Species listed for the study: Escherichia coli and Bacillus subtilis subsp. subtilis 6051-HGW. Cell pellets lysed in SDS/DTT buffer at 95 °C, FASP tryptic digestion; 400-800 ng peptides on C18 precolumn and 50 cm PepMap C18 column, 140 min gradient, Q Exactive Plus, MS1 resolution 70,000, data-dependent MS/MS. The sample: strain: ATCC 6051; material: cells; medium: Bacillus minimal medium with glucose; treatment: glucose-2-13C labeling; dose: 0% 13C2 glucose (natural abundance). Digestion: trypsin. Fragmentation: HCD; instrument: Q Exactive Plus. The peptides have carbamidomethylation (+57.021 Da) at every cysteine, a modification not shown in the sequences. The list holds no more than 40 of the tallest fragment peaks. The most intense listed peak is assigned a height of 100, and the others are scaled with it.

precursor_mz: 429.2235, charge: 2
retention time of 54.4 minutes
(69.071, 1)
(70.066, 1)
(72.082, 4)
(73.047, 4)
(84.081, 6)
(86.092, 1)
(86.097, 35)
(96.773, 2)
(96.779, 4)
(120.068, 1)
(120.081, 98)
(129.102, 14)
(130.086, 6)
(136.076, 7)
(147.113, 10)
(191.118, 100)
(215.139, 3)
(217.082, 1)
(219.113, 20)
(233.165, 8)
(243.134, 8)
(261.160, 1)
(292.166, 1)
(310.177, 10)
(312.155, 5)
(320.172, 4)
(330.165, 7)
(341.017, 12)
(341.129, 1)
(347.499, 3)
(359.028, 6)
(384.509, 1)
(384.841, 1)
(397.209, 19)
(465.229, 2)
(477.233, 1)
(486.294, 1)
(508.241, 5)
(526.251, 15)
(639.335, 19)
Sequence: AFIESYK - confident
Mods: none; Chemical formula: C41H60N8O12; Mass error: -0.7 ppm; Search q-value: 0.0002; Order not shown by the fragments: A1-F2
Fragment annotation:
(69.071, 1) none
(70.066, 1) none
(72.082, 4) none
(73.047, 4) none
(84.081, 6) imm. K-NH3
(86.092, 1) none
(86.097, 35) imm. L/I
(96.773, 2) none
(96.779, 4) none
(120.068, 1) none
(120.081, 98) imm. F
(129.102, 14) y1-H2O
(130.086, 6) y1-NH3
(136.076, 7) imm. Y
(147.113, 10) y1
(191.118, 100) a2
(215.139, 3) int(IE-CO)
(217.082, 1) int(ES)
(219.113, 20) b2
(233.165, 8) int(FI-CO)
(243.134, 8) int(IE)
(261.160, 1) int(FI)
(292.166, 1) y2-H2O
(310.177, 10) y2
(312.155, 5) int(IES-H2O)
(320.172, 4) y5^2
(330.165, 7) int(IES)
(341.017, 12) none
(341.129, 1) none
(347.499, 3) none
(359.028, 6) none
(384.509, 1) none
(384.841, 1) none
(397.209, 19) y3
(465.229, 2) none
(477.233, 1) int(FIES)
(486.294, 1) none
(508.241, 5) y4-H2O
(526.251, 15) y4
(639.335, 19) y5